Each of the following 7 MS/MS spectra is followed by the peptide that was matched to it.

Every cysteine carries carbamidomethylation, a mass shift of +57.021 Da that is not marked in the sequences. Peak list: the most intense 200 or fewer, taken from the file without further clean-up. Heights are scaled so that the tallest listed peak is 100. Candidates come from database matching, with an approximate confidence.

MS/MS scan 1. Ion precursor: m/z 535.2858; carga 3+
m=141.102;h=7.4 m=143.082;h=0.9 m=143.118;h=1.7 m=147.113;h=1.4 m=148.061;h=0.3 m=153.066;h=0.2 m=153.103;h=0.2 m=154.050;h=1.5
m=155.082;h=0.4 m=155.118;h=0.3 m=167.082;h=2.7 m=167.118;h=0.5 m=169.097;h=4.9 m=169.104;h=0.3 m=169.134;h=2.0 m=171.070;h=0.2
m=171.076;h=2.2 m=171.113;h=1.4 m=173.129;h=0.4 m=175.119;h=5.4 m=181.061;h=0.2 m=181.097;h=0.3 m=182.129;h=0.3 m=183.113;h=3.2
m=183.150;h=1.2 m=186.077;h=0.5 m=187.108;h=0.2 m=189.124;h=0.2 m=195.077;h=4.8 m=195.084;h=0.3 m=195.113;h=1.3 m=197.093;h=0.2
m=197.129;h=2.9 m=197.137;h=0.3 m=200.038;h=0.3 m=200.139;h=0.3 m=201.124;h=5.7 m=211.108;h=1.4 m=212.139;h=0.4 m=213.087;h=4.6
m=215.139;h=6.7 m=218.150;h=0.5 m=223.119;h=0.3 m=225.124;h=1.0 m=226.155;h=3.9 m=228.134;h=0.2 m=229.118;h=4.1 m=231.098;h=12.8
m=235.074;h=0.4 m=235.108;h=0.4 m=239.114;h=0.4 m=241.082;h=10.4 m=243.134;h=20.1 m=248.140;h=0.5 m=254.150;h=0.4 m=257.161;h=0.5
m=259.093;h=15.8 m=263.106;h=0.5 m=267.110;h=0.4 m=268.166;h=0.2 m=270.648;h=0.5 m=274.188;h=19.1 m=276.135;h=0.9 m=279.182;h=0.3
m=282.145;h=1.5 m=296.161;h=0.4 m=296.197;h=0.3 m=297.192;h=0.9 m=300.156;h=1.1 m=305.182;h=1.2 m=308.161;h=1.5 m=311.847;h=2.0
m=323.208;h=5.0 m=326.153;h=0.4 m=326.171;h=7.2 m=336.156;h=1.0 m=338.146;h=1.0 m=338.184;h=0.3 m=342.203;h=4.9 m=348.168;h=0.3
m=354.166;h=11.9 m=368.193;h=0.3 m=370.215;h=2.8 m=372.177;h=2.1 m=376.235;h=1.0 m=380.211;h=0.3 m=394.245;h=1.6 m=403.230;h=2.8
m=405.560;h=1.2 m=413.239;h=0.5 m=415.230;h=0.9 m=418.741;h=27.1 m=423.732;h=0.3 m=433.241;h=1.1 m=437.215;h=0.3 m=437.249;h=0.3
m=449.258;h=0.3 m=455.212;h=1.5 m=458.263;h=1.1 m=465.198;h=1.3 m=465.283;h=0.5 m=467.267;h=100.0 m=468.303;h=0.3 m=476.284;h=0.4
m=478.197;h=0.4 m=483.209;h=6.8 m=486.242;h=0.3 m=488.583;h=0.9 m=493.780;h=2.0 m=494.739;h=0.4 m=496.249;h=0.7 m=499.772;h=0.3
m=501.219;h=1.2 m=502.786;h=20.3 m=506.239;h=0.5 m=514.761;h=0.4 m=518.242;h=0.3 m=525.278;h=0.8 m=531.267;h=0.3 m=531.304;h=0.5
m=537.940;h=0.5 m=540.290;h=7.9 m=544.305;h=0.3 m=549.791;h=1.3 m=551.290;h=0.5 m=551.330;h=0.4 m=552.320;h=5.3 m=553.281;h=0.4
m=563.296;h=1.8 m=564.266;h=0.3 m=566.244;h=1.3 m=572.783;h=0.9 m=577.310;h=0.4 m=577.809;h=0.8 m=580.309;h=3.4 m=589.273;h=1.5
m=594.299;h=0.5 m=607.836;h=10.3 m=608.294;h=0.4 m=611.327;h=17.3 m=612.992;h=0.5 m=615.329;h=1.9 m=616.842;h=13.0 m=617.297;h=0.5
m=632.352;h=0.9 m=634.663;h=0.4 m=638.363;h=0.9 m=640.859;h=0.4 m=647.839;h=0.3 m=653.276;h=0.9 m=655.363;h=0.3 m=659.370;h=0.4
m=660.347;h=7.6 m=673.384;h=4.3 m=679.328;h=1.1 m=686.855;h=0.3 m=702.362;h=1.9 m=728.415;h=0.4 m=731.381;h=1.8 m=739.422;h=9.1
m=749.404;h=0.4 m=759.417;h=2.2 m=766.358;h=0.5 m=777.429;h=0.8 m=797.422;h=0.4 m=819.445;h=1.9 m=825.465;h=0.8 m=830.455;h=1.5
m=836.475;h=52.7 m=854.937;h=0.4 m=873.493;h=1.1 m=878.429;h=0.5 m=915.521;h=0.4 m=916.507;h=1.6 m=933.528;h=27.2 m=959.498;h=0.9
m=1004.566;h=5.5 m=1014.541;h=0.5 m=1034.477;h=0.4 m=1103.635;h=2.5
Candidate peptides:
1) EEIEVAPPKAHEVR | almost certain, 99%
Precursor error: -0.6 ppm
Share of listed intensity explained: 83%
Taxon: Mus musculus
Fragment assignments:
- y8(2+), 467.267
- y7, 836.475
- y8, 933.528
- y7(2+), 418.741
- y9(2+), 502.786
- int(EI), 243.134
- y2, 274.188
- y5, 611.327
- b2, 259.093
- y11(2+), 616.842
- a2, 231.098
- b3-18, 354.166
- b2-18, 241.082
- y11-18(2+), 607.836
- y6, 739.422
- y4, 540.290
- int(PPKAHE), 660.347
- int(AP-28), 141.102
- b4-18, 483.209
- int(EI-28), 215.139
- int(EV-28), 201.124
- y9, 1004.566
- y1, 175.119
- y10(2+), 552.320
- int(PPK), 323.208
- int(AP), 169.097
- int(IEV), 342.203
- y12(2+), 673.384
- int(EV), 229.118
- int(PK), 226.155
- y6(2+), 370.215
- y3, 403.230
- y10, 1103.635
- b3, 372.177
- y9-18(2+), 493.780
- y7-17, 819.445
- int(PKAHE), 563.296
- int(VA-28), 143.118
- y8-17, 916.507
- int(APPK), 394.245
- int(EVA-18), 282.145
- int(EV-18), 211.108
- int(VA), 171.113
- int(PP), 195.113
- b4, 501.219
- int(EVA), 300.156
- y8-18(2+), 458.263
- int(EI-18), 225.124
- int(AHE), 338.146
- int(PKA), 297.192
- int(PP-28), 167.118
- y5-17, 594.299
- y2-17, 257.161
- y4(2+), 270.648
- int(IEVA), 413.239
- int(PPKAH), 531.304
- int(HE-28), 239.114
- int(HE), 267.110
- y8-18, 915.521
- int(AHEV), 437.215
- int(KA), 200.139
- y12(3+), 449.258
- int(VAP), 268.166

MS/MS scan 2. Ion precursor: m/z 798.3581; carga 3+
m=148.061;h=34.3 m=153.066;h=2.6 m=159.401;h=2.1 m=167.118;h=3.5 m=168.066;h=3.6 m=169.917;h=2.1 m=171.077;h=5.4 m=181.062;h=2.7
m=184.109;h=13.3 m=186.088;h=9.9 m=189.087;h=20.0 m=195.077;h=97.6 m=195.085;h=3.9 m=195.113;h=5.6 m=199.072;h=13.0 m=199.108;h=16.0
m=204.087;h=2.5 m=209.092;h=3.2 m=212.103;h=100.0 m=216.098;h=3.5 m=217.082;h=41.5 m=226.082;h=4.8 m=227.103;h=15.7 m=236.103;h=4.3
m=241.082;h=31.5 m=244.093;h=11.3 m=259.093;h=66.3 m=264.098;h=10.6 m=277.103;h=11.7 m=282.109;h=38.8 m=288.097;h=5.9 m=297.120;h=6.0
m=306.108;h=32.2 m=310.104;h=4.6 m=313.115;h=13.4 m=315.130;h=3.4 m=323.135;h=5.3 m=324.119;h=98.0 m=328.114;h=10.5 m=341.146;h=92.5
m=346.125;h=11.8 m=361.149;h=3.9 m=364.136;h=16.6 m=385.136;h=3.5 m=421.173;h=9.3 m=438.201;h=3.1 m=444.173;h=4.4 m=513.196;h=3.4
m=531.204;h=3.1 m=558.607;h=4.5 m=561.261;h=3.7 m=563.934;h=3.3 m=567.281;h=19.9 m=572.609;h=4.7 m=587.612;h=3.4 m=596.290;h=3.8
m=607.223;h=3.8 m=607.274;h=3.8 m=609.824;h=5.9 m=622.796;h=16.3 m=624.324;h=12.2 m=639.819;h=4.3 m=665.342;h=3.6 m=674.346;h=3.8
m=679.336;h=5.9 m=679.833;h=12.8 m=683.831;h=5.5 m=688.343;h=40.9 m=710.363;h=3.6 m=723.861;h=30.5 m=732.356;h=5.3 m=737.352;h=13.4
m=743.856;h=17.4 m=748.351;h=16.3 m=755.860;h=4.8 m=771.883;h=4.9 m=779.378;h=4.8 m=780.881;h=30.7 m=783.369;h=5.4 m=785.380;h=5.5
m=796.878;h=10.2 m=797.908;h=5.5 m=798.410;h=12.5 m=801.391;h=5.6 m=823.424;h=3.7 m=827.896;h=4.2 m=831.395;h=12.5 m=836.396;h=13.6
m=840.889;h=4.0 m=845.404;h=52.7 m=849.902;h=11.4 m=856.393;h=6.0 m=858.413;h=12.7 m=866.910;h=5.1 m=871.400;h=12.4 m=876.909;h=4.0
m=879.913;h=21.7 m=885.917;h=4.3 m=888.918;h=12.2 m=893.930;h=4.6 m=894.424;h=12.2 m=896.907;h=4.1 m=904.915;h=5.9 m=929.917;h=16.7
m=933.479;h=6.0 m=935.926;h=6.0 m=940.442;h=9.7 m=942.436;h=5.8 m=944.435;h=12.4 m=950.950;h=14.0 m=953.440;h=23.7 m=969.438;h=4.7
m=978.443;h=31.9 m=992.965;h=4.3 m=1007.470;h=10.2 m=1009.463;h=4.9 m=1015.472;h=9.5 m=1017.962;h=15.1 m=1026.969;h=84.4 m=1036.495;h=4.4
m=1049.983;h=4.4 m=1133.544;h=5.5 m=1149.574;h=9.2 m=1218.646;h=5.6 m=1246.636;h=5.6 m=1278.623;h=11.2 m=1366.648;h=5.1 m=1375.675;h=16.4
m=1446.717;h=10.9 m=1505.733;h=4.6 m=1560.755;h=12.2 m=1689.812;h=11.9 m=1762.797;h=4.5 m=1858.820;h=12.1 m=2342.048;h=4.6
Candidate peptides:
1) NPEPPPPRSHYSNIEANESEE | almost certain, 99%
Precursor error: -1.8 ppm
Share of listed intensity explained: 53%
Taxon: Mus musculus
Fragment assignments:
- b2, 212.103
- b3-17, 324.119
- b2-17, 195.077
- b3, 341.146
- y18(2+), 1026.969
- y2-18, 259.093
- int(ES), 217.082
- y1, 148.061
- y17(2+), 978.443
- int(ES-28), 189.087
- y16(2+), 929.917
- y3, 364.136
- int(PE-28), 199.108
- int(PE), 227.103
- y18-18(2+), 1017.962
- b17(2+), 950.950
- b13(2+), 737.352
- a2, 184.109
- int(ES-18), 199.072
- b15(2+), 858.413
- y16, 1858.820
- y3-18, 346.125
- y2, 277.103
- b15-17(2+), 849.902
- int(NE), 244.093
- int(AN), 186.088
- b18(2+), 1015.472
- b4-17, 421.173
- int(EAN-18), 297.120
- b17-17(2+), 942.436
- int(PP), 195.113
- b14-17(2+), 785.380
- b3-18, 323.135
- int(NE-18), 226.082
- y17-18(2+), 969.438
- b16(2+), 893.930
- int(EANE), 444.173
- b19-18(2+), 1049.983
- y5, 607.223
- int(NE-28), 216.098
- int(PP-28), 167.118
- int(EAN), 315.130
- int(PE-18), 209.092
- b4, 438.201

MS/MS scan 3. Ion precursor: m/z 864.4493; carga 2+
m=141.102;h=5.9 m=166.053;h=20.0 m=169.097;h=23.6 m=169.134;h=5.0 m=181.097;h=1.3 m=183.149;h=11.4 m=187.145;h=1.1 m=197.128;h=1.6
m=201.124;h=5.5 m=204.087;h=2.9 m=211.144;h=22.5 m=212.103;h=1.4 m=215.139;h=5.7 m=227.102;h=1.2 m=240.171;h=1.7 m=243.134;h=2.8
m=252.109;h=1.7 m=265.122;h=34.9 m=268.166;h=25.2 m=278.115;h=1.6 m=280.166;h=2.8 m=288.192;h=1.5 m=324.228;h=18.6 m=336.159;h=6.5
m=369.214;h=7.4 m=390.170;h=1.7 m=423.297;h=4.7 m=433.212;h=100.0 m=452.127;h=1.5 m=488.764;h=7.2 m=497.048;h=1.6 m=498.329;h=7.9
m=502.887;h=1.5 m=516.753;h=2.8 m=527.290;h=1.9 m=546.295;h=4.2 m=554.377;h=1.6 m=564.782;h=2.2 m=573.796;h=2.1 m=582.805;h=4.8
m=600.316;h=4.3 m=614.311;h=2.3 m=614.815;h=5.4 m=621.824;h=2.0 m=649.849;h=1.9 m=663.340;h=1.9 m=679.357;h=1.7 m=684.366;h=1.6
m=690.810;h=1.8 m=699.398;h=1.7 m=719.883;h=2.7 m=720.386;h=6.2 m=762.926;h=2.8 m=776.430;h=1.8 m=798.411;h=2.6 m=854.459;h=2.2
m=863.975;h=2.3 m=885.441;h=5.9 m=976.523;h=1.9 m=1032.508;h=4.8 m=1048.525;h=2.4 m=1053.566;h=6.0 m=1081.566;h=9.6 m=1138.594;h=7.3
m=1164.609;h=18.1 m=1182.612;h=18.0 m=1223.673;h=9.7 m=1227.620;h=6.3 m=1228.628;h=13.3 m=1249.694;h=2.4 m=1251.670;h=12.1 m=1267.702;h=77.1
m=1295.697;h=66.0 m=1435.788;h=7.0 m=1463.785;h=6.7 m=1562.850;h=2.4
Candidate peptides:
1) STPERLNSPVTIPAVM[Oxidation] | highly likely, 90%
Precursor error: -4.8 ppm
Share of listed intensity explained: 74%
Taxon: Mus musculus
Fragment assignments:
- y4, 433.212
- a12, 1267.702
- b12, 1295.697
- y2, 265.122
- int(PAV), 268.166
- int(PA), 169.097
- int(IP), 211.144
- y1, 166.053
- b11-18, 1164.609
- b11, 1182.612
- int(IP-28), 183.149
- b10, 1081.566
- y4-64, 369.214
- a14, 1435.788
- b14, 1463.785
- y3, 336.159
- a10, 1053.566
- int(PA-28), 141.102
- b8, 885.441
- int(TI), 215.139
- y2-64, 201.124
- int(PV-28), 169.134
- b11-18(2+), 582.805
- y5, 546.295
- b7, 798.411
- b15, 1562.850
- b6, 684.366
- int(PV), 197.128
- int(PE), 227.102
- int(TI-28), 187.145

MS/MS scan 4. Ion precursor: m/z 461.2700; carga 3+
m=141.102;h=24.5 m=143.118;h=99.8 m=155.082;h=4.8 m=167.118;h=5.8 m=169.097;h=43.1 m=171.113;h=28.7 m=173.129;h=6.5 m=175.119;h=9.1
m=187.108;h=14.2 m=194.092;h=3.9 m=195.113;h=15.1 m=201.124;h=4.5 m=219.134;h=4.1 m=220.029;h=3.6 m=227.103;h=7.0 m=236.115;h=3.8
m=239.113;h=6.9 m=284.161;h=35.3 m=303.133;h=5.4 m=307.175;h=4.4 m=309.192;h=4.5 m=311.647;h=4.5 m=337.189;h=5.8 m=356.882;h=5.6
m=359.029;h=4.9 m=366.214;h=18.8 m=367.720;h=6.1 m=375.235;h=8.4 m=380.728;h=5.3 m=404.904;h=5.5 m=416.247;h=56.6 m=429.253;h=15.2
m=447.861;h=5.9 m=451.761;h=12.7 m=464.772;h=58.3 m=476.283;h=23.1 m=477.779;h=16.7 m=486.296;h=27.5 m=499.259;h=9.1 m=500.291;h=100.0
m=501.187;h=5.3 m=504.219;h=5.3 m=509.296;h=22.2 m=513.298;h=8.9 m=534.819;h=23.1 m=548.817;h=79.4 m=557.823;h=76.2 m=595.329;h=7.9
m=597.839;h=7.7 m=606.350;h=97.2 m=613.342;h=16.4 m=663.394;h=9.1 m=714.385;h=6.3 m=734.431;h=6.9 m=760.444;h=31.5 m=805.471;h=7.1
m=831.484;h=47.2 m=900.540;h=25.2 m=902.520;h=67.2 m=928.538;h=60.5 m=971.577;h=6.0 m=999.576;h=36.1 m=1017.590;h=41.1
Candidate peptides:
1) GLRAAPPPAAPPAPV | highly likely, 95%
Precursor error: +0.3 ppm
Share of listed intensity explained: 55%
Taxon: Mus musculus
Fragment assignments:
- b11(2+), 500.291
- a2, 143.118
- y13(2+), 606.350
- b12(2+), 548.817
- b10, 902.520
- b9(2+), 416.247
- b9, 831.484
- int(AP), 169.097
- b11, 999.576
- b8, 760.444
- b2, 171.113
- int(AP-28), 141.102
- int(PP), 195.113
- b10(2+), 451.761
- b7, 663.394
- y13-17(2+), 597.839
- a11, 971.577
- int(PP-28), 167.118
- int(AAPP), 337.189
- b8(2+), 380.728

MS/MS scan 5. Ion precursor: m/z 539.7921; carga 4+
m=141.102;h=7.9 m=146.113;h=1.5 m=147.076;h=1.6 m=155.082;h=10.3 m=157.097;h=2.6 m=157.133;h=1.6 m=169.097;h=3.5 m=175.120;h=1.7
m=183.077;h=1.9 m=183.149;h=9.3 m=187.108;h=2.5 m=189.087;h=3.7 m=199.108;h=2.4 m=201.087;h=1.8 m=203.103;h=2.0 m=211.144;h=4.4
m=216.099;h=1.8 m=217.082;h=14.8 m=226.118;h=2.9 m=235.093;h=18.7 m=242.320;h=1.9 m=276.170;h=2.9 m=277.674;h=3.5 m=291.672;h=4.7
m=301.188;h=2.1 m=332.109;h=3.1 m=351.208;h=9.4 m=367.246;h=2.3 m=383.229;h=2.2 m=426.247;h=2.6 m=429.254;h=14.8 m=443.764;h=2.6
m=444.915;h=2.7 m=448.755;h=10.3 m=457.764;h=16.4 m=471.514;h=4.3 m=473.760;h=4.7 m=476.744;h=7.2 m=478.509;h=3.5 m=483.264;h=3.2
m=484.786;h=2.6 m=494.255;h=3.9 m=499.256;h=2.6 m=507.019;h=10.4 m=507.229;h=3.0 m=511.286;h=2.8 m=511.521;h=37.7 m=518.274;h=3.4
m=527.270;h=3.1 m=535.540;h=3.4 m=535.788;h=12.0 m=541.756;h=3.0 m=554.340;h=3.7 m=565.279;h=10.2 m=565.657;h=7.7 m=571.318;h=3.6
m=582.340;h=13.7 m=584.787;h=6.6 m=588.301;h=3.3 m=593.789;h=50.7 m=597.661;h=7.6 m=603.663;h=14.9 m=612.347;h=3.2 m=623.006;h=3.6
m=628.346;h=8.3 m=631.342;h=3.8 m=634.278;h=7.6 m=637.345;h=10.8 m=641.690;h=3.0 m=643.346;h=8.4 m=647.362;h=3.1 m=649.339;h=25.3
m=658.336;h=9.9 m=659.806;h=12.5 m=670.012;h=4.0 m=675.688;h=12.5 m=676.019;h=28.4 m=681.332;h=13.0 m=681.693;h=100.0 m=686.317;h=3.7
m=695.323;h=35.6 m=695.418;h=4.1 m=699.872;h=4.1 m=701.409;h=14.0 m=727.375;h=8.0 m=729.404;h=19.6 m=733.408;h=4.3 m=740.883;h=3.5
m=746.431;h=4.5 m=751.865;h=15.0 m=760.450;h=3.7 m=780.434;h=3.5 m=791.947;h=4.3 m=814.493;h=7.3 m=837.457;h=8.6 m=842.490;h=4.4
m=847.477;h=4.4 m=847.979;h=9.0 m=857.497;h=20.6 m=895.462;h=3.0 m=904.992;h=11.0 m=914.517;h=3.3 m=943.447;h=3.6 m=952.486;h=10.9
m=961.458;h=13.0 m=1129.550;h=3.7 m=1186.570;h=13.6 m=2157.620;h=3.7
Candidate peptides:
1) PLRSQFKGPAPRETKDTDI | almost certain, 99%
Precursor error: +0.3 ppm
Share of listed intensity explained: 29%
Taxon: Mus musculus
Fragment assignments:
- b18(3+) iso1, 676.019
- y17(3+), 649.339
- b7, 857.497
- b6, 729.404
- b8(2+), 457.764
- b16(3+), 603.663
- b7(2+), 429.254
- a6, 701.409
- b5, 582.340
- b18(3+), 675.688
- b16(2+), 904.992
- b17(3+), 637.345
- b8-18(2+), 448.755
- a2, 183.149
- int(PRETKD), 727.375
- b5(2+), 291.672
- b2, 211.144
- b15(2+), 847.477
- a5, 554.340
- precursor-17(4+), 535.540
- b8, 914.517
- int(PRETK), 612.347
- int(DTD), 332.109
- y16(2+), 895.462
- int(GPA), 226.118
- b3, 367.246
- b3-18(2+), 175.120

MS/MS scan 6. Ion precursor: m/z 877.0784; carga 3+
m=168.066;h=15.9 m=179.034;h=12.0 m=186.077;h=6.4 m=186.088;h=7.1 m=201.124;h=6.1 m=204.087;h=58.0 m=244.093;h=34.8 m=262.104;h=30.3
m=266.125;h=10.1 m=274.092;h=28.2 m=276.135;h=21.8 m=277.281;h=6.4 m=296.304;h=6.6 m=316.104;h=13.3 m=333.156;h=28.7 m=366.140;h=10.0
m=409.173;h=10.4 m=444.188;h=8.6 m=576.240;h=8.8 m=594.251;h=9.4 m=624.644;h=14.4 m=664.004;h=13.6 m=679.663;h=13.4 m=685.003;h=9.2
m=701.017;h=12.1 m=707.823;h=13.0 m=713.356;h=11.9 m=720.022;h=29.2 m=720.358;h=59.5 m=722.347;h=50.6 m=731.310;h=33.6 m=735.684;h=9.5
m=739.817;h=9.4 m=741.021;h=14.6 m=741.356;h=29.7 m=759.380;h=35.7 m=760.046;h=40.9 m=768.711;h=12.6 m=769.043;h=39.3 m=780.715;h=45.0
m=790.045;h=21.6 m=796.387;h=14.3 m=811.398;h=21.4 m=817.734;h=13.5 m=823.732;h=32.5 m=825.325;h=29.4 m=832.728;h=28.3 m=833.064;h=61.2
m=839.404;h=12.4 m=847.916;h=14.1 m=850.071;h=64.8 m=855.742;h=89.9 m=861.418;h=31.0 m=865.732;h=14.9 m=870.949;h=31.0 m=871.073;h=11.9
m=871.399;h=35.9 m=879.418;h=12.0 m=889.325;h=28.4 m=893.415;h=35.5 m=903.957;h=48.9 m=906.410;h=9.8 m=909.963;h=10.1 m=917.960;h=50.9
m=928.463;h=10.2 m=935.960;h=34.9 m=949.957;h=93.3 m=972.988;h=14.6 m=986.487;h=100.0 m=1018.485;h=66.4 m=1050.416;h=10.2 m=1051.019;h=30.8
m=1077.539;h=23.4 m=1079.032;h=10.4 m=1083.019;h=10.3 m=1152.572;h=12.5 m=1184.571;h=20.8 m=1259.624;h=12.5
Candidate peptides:
1) [Gln->pyro-Glu]-QEM[Oxidation]EKEDRRYNPPIIHQGFQD | highly likely, 90%
Precursor error: +4.1 ppm
Share of listed intensity explained: 30%
Taxon: Mus musculus
Fragment assignments:
- b15(2+), 949.957
- precursor-64(3+), 855.742
- b16(2+), 1018.485
- precursor-17(3+), 871.399
- b14(2+), 893.415
- y2-18, 244.093
- y6, 731.310
- y14(2+), 870.949
- y2, 262.104
- b7-64, 825.325
- int(QGF), 333.156
- b7, 889.325
- precursor-18(3+), 871.073
- y3, 409.173
- y15(2+), 928.463
- b11(2+), 739.817
- y5, 594.251
- y5-18, 576.240

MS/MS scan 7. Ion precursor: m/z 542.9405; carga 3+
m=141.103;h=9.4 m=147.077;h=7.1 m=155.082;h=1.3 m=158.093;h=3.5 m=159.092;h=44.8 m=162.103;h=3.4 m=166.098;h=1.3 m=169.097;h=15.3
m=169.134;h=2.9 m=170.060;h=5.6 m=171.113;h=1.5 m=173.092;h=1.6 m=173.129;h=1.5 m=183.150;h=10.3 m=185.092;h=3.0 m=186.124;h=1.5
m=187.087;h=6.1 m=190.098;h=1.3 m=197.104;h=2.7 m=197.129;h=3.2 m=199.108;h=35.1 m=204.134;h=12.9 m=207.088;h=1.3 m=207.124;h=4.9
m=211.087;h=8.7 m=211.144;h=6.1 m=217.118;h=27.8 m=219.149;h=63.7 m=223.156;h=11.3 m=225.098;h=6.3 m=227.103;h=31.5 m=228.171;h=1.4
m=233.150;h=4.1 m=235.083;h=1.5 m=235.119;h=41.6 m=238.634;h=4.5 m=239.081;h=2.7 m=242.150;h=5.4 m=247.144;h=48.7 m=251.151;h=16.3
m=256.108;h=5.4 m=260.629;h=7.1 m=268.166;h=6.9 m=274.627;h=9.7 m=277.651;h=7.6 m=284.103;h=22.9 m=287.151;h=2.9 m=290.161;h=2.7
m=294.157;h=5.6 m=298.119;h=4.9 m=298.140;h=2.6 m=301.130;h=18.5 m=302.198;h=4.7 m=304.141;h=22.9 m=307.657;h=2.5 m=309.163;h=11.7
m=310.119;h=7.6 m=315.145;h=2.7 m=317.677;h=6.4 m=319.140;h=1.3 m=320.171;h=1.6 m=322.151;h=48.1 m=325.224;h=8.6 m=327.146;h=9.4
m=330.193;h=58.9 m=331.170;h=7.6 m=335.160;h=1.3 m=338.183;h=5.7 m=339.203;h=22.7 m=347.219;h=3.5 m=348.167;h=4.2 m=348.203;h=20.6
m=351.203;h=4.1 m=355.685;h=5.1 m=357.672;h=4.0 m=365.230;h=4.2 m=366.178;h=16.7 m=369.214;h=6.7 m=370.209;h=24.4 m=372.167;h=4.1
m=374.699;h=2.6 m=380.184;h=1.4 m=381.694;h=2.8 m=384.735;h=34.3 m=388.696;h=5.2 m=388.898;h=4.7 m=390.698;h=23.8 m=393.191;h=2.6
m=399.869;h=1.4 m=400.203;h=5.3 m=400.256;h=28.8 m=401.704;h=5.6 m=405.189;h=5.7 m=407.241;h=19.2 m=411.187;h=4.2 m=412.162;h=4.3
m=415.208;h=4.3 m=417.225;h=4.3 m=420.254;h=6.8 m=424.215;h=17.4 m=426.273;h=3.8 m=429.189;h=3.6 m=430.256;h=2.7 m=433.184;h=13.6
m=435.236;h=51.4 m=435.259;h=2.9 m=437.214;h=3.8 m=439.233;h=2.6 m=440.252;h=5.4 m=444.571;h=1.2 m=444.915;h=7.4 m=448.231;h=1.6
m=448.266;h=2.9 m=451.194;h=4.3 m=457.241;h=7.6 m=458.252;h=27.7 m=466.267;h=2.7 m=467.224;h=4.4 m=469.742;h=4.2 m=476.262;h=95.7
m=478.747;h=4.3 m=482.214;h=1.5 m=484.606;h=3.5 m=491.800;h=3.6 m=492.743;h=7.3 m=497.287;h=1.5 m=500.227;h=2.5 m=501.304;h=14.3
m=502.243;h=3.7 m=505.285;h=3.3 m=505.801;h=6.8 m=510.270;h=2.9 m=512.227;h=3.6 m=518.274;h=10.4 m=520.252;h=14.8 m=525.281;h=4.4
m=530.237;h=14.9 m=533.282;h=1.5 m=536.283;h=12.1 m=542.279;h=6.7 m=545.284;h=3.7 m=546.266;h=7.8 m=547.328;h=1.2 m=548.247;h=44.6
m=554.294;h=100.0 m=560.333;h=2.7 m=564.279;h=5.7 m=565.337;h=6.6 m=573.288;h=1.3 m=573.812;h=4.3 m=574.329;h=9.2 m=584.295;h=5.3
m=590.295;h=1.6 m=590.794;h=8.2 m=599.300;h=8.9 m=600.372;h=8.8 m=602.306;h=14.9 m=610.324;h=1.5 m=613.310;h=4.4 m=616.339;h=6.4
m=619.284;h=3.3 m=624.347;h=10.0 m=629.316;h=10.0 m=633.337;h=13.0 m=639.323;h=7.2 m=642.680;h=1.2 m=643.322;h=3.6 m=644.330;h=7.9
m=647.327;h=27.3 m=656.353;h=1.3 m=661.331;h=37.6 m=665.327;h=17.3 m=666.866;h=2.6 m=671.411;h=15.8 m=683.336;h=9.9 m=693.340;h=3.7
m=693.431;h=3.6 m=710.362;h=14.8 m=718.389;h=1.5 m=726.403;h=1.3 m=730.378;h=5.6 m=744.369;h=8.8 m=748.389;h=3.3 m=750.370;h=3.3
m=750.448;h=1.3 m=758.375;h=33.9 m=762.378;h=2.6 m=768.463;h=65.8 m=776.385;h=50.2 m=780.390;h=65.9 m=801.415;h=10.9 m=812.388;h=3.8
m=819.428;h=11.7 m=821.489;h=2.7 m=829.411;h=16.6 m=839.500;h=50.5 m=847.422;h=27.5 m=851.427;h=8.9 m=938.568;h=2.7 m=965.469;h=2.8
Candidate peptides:
1) HPIQWNAPEPSHIT | almost certain, 99%
Precursor error: +2.8 ppm
Share of listed intensity explained: 47%
Taxon: Mus musculus
Fragment assignments:
- y5, 554.294
- b4, 476.262
- y7, 780.390
- b3-18, 330.193
- int(PSHI), 435.236
- b6, 776.385
- int(PSH), 322.151
- imm. W, 159.092
- int(PEPSH), 548.247
- b2, 235.119
- int(PEPSHI), 661.331
- b6-18, 758.375
- b4-18, 458.252
- b7, 847.422
- y3, 370.209
- y7(2+), 390.698
- int(PSH-18), 304.141
- int(PIQ), 339.203
- b3, 348.203
- b7(2+), 424.215
- y6-18, 665.327
- b7-18, 829.411
- int(PIQWNA), 710.362
- y5-18, 536.283
- a7, 819.428
- y6, 683.336
- y8, 851.427
- b5-18, 644.330
- y4, 457.241
- y5(2+), 277.651
- int(PIQWN), 639.323
- int(SHI), 338.183
- b6(2+), 388.696
- a2, 207.124
- b4(2+), 238.634
- int(PIQW), 525.281
- int(EPSH), 451.194
- b7-18(2+), 415.208
- int(PEPS), 411.187
- y2, 233.150
- int(WNA), 372.167
- int(QWN), 429.189
- a6, 748.389
- a4, 448.266
- y9, 965.469
- y7-18(2+), 381.694
- y7-18, 762.378
- y4-18, 439.233
- int(APE), 298.140
- int(QWNA), 500.227
- int(SHI-18), 320.171
- b6-17(2+), 380.184

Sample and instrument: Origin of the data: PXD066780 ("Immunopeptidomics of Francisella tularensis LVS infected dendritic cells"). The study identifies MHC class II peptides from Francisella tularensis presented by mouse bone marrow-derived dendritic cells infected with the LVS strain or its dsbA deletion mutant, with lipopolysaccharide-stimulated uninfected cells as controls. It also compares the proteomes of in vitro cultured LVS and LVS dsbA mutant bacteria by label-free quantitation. No protease step here; the peptides were measured undigested. MS instrument: Q Exactive.